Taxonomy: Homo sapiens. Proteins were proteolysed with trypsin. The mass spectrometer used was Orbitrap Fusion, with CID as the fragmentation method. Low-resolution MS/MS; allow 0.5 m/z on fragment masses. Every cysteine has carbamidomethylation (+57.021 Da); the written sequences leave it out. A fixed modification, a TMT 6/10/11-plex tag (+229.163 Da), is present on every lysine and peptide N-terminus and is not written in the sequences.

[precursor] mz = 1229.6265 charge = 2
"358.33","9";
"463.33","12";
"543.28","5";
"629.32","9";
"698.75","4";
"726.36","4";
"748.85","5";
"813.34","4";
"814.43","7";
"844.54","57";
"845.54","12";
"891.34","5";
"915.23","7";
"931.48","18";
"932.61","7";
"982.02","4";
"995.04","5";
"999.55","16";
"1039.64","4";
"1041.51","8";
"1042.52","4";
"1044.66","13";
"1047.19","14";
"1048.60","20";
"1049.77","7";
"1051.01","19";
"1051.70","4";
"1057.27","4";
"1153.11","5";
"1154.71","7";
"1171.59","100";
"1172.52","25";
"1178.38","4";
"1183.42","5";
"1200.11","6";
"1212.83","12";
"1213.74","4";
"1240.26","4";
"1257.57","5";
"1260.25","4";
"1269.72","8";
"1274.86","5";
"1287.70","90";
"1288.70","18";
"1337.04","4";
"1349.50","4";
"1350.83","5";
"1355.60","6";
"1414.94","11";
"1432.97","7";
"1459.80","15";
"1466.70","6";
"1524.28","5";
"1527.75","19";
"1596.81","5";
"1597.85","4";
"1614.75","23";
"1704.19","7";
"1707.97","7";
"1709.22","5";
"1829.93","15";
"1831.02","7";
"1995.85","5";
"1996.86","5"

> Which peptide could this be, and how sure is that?
QPSSPSGEGDGGELSPQGVSK
Conf.: very high

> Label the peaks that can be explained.
- 358.33: b1 or y1-H2O
- 463.33: y2
- 629.32: b4
- 726.36: b5
- 813.34: b6
- 814.43: y15-H2O²⁺
- 844.54: y6
- 845.54: y6 iso1
- 931.48: y7
- 932.61: y7 iso1
- 999.55: b8
- 1039.64: b9-NH3
- 1044.66: y8
- 1051.01: y20²⁺
- 1171.59: b10
- 1172.52: b10 iso1
- 1257.57: a12
- 1269.72: y11-H2O
- 1287.70: y11
- 1288.70: y11 iso1
- 1459.80: y13
- 1527.75: b14
- 1596.81: b15-H2O
- 1614.75: b15
- 1829.93: y17
- 1831.02: y17 iso1
- 1995.85: b19
- 1996.86: b19 iso1

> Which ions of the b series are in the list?
b4, b5, b6, b8, b10, b14, b15 and b19.